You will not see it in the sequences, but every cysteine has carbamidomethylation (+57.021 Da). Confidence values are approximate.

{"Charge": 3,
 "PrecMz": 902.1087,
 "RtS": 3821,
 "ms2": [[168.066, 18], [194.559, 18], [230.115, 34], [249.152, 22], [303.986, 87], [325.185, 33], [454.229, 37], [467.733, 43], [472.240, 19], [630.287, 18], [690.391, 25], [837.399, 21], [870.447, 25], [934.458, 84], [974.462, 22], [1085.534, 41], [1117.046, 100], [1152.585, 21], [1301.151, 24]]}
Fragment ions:
837.399	y7
934.458	y8
467.733	y8++
974.462	y19++
1117.046	y22++
230.115	b3
472.240	b5
325.185	b4-H2O
454.229	b5-H2O
Possible identities: {"GATLEPSTPISGMSSTGPVPPPSPM(+15.99)HR": "60%"}

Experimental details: organism=Danio rerio. The sample: material: photoreceptor outer segments (retina); genotype: wild type sibling; time: adult, 5 months; extract: sucrose gradient enriched outer segments. Proteolysis was carried out with trypsin. Instrument: Q Exactive HF, HCD.